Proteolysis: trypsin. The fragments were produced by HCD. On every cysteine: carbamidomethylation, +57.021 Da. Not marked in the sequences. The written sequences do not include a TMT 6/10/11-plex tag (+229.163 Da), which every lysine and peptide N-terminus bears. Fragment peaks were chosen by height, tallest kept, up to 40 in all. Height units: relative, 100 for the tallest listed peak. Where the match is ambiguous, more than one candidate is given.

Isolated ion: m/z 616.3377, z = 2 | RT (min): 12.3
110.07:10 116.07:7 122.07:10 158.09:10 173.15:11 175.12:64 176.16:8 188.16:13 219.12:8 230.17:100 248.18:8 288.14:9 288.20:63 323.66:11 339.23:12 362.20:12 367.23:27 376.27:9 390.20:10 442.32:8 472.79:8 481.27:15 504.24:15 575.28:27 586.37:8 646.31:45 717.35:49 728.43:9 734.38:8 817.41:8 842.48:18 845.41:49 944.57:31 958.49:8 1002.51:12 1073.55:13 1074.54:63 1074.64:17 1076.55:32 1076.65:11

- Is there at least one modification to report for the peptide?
  No.

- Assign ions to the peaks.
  [(230.17, "whole tag"), (175.12, "y1"), (845.41, "b6"), (717.35, "b5"), (646.31, "b4"), (575.28, "b3"), (842.48, "y8"), (504.24, "b2"), (362.20, "a1"), (158.09, "y1-NH3"), (390.20, "b1"), (728.43, "y7"), (958.49, "b7"), (817.41, "a6"), (586.37, "y5")]

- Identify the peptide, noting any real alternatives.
  CNAAAQLVR
Reliability: very strong